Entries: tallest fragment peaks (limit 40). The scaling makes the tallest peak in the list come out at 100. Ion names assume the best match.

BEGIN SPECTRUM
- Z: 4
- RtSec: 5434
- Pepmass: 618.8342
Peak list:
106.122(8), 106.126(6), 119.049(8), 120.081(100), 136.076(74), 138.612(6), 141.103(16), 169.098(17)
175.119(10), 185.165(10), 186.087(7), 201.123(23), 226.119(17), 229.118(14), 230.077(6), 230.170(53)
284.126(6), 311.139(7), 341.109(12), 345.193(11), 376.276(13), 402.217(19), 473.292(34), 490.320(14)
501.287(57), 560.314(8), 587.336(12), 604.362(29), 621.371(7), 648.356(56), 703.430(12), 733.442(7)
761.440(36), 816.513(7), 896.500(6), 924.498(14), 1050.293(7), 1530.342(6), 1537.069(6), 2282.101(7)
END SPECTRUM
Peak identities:
m/z 120.081: F immonium
m/z 136.076: Y immonium
m/z 186.087: internal NA
m/z 230.077: internal DN
m/z 230.170: tag ion
m/z 311.139: internal YF
m/z 345.193: b1
m/z 376.276: y1
m/z 402.217: b2
m/z 473.292: a3
m/z 490.320: y2
m/z 501.287: b3
m/z 587.336: y3-NH3
m/z 604.362: y3
m/z 648.356: b4
m/z 703.430: y4
m/z 733.442: a5
m/z 761.440: b5
m/z 816.513: y5
m/z 924.498: b6
Putative peptide: [TMT6plex]-DGVFLYFEDNAGVIVNNK[TMT6plex]
Confidence: firm, 99%
Modified residues: a TMT 6/10/11-plex tag on the N-terminus and a TMT 6/10/11-plex tag on K18
Formula: C108[13C]8H176N24[15N]2O33
Calculated mass: 2471.3102 Da
Matched intensity: 74%
Backbone bonds with an ion: 11 of 17
Protein: Large ribosomal subunit protein uL14 (RPL23, P62829)
Location: 92-109
Organism: Homo sapiens

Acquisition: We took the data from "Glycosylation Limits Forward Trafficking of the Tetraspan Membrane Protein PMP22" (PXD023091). Sample origin: Homo sapiens. enzyme=trypsin. Frag. method: HCD.